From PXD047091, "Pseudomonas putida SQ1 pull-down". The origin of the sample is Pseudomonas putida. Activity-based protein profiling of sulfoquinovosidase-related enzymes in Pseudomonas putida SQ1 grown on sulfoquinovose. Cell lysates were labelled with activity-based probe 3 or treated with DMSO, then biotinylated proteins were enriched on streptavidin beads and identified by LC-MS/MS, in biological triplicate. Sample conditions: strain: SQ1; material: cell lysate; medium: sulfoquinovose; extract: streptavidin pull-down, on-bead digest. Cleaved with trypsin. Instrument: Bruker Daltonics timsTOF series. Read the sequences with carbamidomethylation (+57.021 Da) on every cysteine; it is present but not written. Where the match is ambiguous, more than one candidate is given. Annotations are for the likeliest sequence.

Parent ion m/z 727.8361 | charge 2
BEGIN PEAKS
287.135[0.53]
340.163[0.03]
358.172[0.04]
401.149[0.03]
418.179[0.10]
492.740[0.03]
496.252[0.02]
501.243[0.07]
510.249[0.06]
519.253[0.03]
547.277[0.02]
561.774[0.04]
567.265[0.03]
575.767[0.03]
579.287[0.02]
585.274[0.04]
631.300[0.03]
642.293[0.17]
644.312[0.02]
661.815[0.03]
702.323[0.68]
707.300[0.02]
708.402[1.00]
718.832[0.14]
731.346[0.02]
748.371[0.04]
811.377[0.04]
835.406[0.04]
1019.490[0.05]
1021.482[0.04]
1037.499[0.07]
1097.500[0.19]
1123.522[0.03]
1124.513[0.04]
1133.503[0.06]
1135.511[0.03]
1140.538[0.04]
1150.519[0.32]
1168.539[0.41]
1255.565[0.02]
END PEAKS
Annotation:
418.179 → y4
707.300 → y7 +STT
1097.500 → y11
1255.565 → y13 +SA
287.135 → b3 +QAS
358.172 → b4 +A
748.371 → b8
835.406 → b9 +S
1037.499 → b11 +TT
519.253 → b11++
1168.539 → b12 +M
661.815 → b14++ +PG
401.149 → y4-NH3
340.163 → b4-H2O
631.300 → b7-H2O
731.346 → b8-NH3
1019.490 → b11-H2O
510.249 → b11-H2O++
1150.519 → b12-H2O
575.767 → b12-H2O++
1140.538 → a12
718.832 → parent-H2O++
579.287 → int. PGHVST
Interpretation: QASAPGHVSTTMPGN
Est. probability: 99%
Molecular formula: C59H95N19O22S
Theoretical neutral mass: 1453.6620 Da
Error: -3.0 ppm
Backbone bonds with an ion: 8 of 14
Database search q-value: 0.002
Neutral mass: 1453.658 Da
Cleavage: one end was not made by the enzyme
Order not shown by the fragments: Q1-A2, P5-V8, P13-G14